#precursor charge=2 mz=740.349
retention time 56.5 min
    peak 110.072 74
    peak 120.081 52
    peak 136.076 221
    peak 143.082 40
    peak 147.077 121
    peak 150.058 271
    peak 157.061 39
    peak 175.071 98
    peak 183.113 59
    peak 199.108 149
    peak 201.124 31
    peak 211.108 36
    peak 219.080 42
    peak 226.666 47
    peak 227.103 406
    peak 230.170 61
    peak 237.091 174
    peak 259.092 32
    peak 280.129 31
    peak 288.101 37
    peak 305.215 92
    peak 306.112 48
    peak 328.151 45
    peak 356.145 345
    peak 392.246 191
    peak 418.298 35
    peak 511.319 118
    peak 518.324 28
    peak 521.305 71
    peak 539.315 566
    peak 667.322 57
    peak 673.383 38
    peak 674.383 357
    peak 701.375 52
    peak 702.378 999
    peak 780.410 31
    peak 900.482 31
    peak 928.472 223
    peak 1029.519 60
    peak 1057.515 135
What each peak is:
  150.058 y1
  237.091 y2
  392.246 b1
  539.315 b2
  702.378 b3
  928.472 b5
  1057.515 b6
  219.080 y2-H2O
  306.112 y3-H2O
  521.305 b2-H2O
  511.319 a2
  674.383 a3
  900.482 a5
  1029.519 a6
  147.077 int(SS-CO)
  157.061 int(SS-H2O)
  175.071 int(SS)
  199.108 int(PE-CO)
  227.103 int(PE)
  259.092 int(EE)
  356.145 int(PEE)
  120.081 Imm-F
  136.076 Imm-Y
  305.215 cleaved tag
Putative peptide: [TMTpro]-SFYPEEVSSM (0.99)
Modified residues: a TMTpro tag on the N-terminus; Elemental formula: C60[13C]7H99N11[15N]2O22S; Theoretical neutral mass: 1478.6924 Da; Intensity explained: 87%; Backbone bonds with an ion: 7 of 9; Protein match: Heat shock cognate 71 kDa protein (HSPA8, P11142)

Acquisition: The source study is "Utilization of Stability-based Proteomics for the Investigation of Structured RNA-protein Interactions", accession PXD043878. The sample derives from Homo sapiens. Conditions of this sample: strain: LNCaP; material: nuclear lysate. Digestion was done with trypsin. The instrument in this experiment was Orbitrap Exploris 480; ions were fragmented by HCD.